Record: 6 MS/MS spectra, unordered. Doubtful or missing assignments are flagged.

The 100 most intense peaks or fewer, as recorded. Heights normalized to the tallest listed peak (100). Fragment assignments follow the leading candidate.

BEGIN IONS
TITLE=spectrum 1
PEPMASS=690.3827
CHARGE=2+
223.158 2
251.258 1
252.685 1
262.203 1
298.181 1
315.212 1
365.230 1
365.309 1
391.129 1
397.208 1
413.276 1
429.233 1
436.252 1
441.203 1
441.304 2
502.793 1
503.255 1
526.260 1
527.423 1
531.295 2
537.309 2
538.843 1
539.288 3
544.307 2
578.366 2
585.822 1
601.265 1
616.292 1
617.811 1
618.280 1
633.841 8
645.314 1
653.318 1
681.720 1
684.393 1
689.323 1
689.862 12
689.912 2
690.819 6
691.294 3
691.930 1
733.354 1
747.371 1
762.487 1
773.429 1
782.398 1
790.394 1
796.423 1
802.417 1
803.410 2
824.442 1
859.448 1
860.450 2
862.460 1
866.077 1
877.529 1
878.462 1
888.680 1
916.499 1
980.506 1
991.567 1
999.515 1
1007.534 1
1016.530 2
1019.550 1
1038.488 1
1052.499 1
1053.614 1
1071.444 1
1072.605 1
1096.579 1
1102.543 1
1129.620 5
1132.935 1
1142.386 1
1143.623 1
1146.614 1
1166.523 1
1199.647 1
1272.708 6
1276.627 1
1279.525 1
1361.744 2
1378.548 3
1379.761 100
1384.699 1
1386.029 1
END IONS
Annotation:
503.255	y4
618.280	y5
802.417	y7
1016.530	y8
1129.620	y9
633.841	y10(2+)
578.366	b4
762.487	b6
991.567	b8
601.265	y5-NH3
999.515	y8-NH3
223.158	a2
1379.761	precursor
Top candidate: IHLK(+86.04)LADNQNK (40%)

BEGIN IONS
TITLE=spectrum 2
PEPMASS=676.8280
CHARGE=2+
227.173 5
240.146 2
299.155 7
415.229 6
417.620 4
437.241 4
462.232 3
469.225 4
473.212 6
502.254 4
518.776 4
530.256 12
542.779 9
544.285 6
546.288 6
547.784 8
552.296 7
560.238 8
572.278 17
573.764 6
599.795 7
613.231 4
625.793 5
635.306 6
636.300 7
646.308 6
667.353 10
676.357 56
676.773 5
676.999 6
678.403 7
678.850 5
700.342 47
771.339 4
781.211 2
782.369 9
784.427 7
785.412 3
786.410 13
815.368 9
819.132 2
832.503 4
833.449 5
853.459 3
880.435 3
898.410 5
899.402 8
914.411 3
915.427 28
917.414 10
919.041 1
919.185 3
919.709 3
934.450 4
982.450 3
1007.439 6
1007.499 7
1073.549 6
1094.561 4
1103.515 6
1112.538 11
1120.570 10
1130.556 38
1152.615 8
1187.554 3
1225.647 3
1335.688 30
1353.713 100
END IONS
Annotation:
437.241	y3
880.435	y7
473.212	b4
572.278	b5
700.342	b6
815.368	b7
1130.556	b9
1187.554	b10
635.306	y5-H2O
934.450	y8-NH3
898.410	b8-H2O
899.402	b8-NH3
1112.538	b9-H2O
544.285	a5
462.232	internal-YAVQ
Top candidate: THYAVQDTK(+86.04)GF (90%)
Modified residues: hydroxyisobutyrylation on K9
Mass error: +0.5 ppm
Matched intensity: 26%

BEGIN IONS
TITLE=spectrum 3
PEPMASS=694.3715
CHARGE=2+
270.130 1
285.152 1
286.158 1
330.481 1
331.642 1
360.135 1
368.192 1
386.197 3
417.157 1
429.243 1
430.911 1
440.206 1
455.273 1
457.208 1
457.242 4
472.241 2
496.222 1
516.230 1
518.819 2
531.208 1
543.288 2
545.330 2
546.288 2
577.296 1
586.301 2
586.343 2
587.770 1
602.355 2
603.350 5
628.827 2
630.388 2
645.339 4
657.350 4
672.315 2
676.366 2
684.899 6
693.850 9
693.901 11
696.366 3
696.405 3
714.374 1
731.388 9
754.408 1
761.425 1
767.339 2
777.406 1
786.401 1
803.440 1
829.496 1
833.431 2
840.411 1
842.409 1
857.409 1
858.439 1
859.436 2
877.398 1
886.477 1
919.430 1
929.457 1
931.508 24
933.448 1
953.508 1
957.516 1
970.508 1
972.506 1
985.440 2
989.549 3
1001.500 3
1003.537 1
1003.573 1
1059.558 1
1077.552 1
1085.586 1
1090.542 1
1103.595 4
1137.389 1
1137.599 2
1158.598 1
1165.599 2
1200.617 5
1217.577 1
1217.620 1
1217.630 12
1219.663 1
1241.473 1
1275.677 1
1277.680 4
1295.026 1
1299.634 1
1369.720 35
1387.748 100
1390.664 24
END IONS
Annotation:
602.355	y6
731.388	y7
931.508	y8
1103.595	y10
1217.630	y11
285.152	b3
386.197	b4
457.242	b5
657.350	b6
786.401	b7
970.508	b9
714.374	y7-NH3
1085.586	y10-H2O
543.288	y10-H2O(2+)
1200.617	y11-NH3
368.192	b4-H2O
440.206	b5-NH3
840.411	b8-NH3
953.508	b9-NH3
577.296	b11-NH3(2+)
429.243	a5
472.241	internal-AK(+72.02)EA
Top candidate: VANTAK(+72.02)EALEAAK (90%)
Modified residues: lactylation on K6
Mass error: -5.0 ppm
Matched intensity: 23%
Protein: Succinate--CoA ligase [GDP-forming] subunit beta, mitochondrial (Suclg2, Q9Z2I8)

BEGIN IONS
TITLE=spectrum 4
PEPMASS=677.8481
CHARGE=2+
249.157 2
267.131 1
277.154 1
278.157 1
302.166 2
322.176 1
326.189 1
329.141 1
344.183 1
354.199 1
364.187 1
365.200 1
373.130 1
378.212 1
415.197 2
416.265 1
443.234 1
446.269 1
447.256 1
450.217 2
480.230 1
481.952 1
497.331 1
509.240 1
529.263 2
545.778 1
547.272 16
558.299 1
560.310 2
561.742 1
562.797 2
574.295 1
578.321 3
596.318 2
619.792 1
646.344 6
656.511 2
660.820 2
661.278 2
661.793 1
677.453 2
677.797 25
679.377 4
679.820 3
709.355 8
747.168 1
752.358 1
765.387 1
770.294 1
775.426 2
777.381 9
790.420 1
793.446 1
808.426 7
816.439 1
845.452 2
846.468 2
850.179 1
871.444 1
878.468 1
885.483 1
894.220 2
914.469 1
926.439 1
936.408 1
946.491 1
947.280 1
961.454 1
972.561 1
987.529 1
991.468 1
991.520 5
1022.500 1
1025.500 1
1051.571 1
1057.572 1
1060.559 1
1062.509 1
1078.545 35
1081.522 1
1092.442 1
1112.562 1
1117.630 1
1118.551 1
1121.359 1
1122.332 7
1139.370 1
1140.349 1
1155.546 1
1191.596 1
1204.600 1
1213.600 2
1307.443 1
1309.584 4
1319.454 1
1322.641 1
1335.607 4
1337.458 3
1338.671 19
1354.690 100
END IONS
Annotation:
450.217	y4
547.272	y5
646.344	y6
777.381	y7
991.520	y8
1078.545	y9
596.318	y10(2+)
277.154	b2
364.187	b3
578.321	b4
709.355	b5
808.426	b6
529.263	y5-H2O
560.310	b4-H2O
790.420	b6-H2O
249.157	a2
1354.690	precursor
Top candidate: YISK(+86.04)MVPTSDK (90%)
Modified residues: hydroxyisobutyrylation on K4
Mass error: -2.5 ppm
Matched intensity: 57%
Protein: Elongation factor 2 (Eef2, P58252)

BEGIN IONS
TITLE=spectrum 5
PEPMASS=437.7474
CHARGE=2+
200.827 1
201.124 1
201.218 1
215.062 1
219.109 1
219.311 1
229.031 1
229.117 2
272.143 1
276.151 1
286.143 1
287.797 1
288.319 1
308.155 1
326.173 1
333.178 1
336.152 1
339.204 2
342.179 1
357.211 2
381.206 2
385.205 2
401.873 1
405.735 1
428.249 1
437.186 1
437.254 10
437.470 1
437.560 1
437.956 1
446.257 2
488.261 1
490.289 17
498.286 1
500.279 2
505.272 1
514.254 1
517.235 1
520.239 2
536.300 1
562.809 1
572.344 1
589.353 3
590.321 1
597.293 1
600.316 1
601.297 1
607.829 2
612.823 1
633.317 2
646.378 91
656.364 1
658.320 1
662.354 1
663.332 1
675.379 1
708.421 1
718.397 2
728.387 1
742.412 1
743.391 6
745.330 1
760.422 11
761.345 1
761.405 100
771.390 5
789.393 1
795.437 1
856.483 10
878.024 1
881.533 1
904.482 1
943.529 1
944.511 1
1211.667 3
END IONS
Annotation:
276.151	y2
490.289	y3
589.353	y4
646.378	y5
761.405	y6
381.206	y6(2+)
229.117	b2
286.143	b3
385.205	b4
728.387	b6
743.391	y6-H2O
201.124	a2
357.211	a4
Top candidate: LDGVK(+86.04)EK (80%) or LDGVKEK(+86.04) (10%)
Too few site-determining ions to place the modification firmly.
Protein: Albumin (Alb, P07724)

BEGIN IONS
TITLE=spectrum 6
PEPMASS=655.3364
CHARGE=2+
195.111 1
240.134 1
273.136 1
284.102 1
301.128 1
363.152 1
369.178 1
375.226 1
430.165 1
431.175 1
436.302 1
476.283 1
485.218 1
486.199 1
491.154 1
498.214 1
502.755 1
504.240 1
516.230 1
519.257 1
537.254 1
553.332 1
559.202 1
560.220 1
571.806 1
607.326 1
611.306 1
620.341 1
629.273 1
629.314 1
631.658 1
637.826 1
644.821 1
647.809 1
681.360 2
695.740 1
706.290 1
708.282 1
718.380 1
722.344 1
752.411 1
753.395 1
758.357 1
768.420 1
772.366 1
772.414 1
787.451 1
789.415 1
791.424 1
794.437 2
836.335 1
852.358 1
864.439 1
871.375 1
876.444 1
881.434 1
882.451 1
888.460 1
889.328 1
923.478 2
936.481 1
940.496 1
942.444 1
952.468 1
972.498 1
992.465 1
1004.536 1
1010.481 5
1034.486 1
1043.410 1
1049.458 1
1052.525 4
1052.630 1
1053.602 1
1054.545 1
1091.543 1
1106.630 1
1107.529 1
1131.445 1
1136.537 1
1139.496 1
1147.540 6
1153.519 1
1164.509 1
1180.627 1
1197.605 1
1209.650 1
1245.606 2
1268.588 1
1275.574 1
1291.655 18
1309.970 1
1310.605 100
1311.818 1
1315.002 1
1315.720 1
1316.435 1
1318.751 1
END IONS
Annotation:
681.360	y4
794.437	y5
923.478	y6
1052.525	y7
1180.627	y8
516.230	b4
629.314	b5
758.357	b6
972.498	b7
240.134	b2-H2O
369.178	b3-H2O
498.214	b4-H2O
611.306	b5-H2O
Top candidate: EKEEIEK(+86.04)YR (35%)

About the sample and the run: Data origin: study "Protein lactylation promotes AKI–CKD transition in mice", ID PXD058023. Sample: Mus musculus. Proteins were cut into peptides with trypsin. Recorded on timsTOF Pro. Fragment peaks have been charge-reduced to 1+ wherever their charge could be determined.